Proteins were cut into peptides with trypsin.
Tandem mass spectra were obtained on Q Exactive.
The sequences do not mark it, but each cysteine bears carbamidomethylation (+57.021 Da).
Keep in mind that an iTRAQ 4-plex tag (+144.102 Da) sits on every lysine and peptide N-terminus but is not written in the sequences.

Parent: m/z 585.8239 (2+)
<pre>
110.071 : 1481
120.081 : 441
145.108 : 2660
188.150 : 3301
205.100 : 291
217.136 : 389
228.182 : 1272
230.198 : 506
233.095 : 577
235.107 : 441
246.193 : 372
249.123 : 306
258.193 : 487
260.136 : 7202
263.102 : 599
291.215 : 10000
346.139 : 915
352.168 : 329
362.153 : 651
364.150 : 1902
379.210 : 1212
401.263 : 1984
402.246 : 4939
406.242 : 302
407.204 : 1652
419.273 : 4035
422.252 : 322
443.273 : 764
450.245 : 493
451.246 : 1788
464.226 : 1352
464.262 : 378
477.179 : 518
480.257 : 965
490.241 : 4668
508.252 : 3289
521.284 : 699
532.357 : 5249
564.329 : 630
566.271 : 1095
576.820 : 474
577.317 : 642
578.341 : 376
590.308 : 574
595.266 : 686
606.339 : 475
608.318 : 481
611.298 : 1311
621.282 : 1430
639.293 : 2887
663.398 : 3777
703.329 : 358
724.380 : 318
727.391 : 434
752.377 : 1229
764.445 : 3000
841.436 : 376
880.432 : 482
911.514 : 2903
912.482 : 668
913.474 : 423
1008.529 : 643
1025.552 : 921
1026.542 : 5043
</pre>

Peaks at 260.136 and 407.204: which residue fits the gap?
A difference of 147.068 is observed; it matches phenylalanine (F), residue mass 147.068.

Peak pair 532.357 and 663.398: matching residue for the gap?
The residue matching the gap of 131.041 is methionine (M), residue mass 131.040.

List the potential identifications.
DFTMLQK (0.99)

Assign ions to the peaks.
ion	m/z
imm F	120.081
whole tag	145.108
int TM-CO	205.100
int TM	233.095
int FT	249.123
b1	260.136
y1	291.215
a2	379.210
y2-H2O	401.263
y2-NH3	402.246
b2	407.204
y2	419.273
a3	480.257
b3-H2O	490.241
b3	508.252
y3	532.357
p-H2O(2+)	576.820
p-NH3(2+)	577.317
a4	611.298
b4-H2O	621.282
b4	639.293
y4	663.398
a5	724.380
b5	752.377
y5	764.445
b6	880.432
y6	911.514

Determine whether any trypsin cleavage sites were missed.
Count: 0.

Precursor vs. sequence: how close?
The calculated m/z comes out at 585.8252, for an error of -2.2 ppm.